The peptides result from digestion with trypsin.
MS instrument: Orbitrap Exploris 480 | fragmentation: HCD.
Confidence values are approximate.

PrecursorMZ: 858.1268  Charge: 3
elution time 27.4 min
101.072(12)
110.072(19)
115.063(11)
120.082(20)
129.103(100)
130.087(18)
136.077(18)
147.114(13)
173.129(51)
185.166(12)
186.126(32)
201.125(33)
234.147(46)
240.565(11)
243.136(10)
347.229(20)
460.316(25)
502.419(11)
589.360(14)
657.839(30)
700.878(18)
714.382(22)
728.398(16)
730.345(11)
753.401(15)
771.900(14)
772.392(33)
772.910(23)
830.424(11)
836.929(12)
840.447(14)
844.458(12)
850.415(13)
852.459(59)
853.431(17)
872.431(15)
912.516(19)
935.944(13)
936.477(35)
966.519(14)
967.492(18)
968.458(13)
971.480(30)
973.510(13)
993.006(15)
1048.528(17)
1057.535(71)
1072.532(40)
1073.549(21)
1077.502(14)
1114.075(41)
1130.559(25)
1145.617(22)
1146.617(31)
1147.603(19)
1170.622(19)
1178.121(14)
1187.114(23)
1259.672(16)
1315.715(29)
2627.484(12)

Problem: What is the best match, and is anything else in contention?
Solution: TVDEARGELTGKGLDEAQLELLSK, probability 99%

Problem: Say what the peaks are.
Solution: 101.072 is imm. Q, 129.103 is y1-H2O, 130.087 is y1-NH3, 147.114 is y1, 173.129 is a2, 201.125 is b2, 234.147 is y2, 347.229 is y3, 460.316 is y4, 589.360 is y5, 657.839 is b13++, 714.382 is b14++, 771.900 is b15++, 852.459 is prec-NH3+++, 971.480 is b9, 1048.528 is b20-NH3++, 1072.532 is b10, 1145.617 is y10, 1146.617 is y10 13C, 1178.121 is y22-NH3++, 1315.715 is y12